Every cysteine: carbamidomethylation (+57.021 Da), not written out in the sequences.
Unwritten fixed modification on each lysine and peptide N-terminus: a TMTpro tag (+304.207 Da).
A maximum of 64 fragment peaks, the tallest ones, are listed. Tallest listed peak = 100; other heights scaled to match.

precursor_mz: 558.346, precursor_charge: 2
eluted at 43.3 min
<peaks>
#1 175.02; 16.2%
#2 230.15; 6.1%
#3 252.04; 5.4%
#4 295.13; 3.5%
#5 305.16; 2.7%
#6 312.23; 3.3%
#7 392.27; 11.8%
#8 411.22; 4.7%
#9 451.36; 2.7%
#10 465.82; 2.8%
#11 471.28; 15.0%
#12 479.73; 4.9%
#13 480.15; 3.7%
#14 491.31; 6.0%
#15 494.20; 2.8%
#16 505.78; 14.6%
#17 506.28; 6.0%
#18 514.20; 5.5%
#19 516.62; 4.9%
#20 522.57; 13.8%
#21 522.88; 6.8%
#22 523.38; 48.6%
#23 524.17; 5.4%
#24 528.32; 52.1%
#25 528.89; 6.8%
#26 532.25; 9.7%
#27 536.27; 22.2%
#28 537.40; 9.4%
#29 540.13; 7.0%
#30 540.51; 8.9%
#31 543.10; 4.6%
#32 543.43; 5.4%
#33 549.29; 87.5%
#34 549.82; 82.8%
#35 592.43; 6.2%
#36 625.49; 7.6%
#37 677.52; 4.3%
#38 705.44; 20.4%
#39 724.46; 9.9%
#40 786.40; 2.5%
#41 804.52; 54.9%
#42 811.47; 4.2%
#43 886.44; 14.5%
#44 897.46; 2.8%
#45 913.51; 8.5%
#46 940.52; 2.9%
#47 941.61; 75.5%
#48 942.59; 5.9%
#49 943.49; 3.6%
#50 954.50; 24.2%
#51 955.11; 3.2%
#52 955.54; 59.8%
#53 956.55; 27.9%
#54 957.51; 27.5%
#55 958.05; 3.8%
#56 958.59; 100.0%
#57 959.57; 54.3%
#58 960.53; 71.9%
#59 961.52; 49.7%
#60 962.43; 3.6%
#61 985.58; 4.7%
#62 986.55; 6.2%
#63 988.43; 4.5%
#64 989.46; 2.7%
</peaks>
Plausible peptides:
* SVTIVHR (0.99)
PTMs: only the fixed ones; Formula: C43[13C]7H87N13[15N]2O13; Share of listed intensity explained: 29%; Backbone bonds with an ion: 6 of 6; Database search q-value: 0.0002; Protein's organism: Streptomyces formicae
Ions assigned: {"y1": 175.02, "y2-NH3": 295.13, "y2": 312.23, "b1": 392.27, "y3": 411.22, "b6^2": 471.28, "b2": 491.31, "y4-H2O": 506.28, "parent-H2O^2": 549.29, "b3": 592.43, "y5": 625.49, "b4": 705.44, "y6": 724.46, "b5": 804.52, "b6": 941.61, "b6 isotope": 942.59}

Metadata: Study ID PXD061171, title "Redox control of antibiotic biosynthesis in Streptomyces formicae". Derived from Streptomyces formicae. The sample: material: whole-cell biomass; medium: SFM agar; time: 5 days growth. Proteins were subjected to digestion with trypsin. Run on Orbitrap Eclipse, fragmented with CID. Fragment tolerance: 0.5 m/z.